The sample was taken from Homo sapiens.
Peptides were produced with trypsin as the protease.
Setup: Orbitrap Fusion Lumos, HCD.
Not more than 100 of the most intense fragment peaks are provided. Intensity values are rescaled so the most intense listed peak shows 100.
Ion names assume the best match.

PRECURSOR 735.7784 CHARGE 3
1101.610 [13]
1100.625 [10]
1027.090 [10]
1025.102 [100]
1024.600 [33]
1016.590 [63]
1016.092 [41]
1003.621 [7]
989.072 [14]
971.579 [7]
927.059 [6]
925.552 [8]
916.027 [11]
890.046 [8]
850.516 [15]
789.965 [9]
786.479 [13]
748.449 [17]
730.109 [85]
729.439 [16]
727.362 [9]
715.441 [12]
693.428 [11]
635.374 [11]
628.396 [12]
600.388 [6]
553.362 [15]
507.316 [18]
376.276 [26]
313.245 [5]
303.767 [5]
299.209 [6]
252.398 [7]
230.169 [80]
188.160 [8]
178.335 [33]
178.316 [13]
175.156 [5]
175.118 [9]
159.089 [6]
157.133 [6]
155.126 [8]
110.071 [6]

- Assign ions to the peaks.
  376.28 y1+ +K(+229.16), 507.32 y2+ +M, 635.37 y3+ +Q, 748.45 y4+ +L, 553.36 y5++ +K(+229.16), 1003.62 y11++, 628.40 b4+, 729.44 b5+ +T, 971.58 b7+ +EI, 1100.63 b8+ +E, 730.11 precursor-NH3+++, 600.39 int IEK(+229.16), 230.17 tag ion

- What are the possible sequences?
  QAAK(+229.16)TEIEK(+229.16)LQMK(+229.16) (99%)

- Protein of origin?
  Proteasome subunit alpha type-3 (PSMA3, P25788), residues 171 to 183.

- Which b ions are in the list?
  b4, b5, b7 and b8.

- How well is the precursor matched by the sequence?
  Expected m/z 735.7796; deviation -1.7 ppm.